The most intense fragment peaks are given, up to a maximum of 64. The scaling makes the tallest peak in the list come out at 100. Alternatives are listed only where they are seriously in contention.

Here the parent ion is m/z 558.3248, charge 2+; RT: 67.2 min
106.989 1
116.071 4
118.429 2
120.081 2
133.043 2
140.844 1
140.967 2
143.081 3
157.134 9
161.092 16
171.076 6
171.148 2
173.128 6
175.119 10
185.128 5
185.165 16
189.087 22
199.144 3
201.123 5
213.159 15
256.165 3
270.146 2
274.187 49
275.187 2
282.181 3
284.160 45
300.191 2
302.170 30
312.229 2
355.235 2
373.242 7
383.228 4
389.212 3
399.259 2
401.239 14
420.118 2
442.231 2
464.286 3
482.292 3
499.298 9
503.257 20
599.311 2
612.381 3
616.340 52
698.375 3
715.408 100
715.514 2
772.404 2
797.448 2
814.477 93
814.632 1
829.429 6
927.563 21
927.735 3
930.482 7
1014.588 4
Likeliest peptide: TSIVVLNDVR - 99%
Modifications: none | Calculated mass: 1114.6346 Da | Share of listed intensity explained: 88% | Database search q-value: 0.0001 | Observed mass: 1114.635 Da
Fragment matches: {"a2": 161.092, "b2-H2O": 171.076, "internal-VV-CO": 171.148, "internal-SI-CO": 173.128, "y1": 175.119, "internal-IV-CO": 185.165, "b2": 189.087, "internal-VV": 199.144, "internal-SI": 201.123, "internal-IV": 213.159, "y2": 274.187, "internal-SIV-H2O": 282.181, "b3-H2O": 284.160, "internal-SIV": 300.191, "b3": 302.170, "internal-IVV": 312.229, "a4": 373.242, "b4-H2O": 383.228, "y3": 389.212, "internal-SIVV": 399.259, "b4": 401.239, "internal-VLND": 442.231, "y8++": 464.286, "b5-H2O": 482.292, "y4": 503.257, "y5-NH3": 599.311, "y5": 616.340, "y6": 715.408, "y7-NH3": 797.448, "y7": 814.477, "y8": 927.563, "y9": 1014.588}
Probable co-eluting peptide: ALTGC[Carbamidomethyl]LPNLR/2 at m/z 557.81, with b2 185.128, y4 499.298, y5 612.381, y7 829.429, y8 930.482

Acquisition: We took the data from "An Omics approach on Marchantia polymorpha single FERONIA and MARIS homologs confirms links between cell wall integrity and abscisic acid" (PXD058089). The biological source of the sample is Marchantia polymorpha. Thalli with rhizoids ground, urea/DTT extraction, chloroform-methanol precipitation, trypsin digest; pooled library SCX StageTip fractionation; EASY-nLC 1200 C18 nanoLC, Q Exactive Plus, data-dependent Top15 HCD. The sample was digested using trypsin. Fragmentation by HCD; spectra measured on Q Exactive Plus.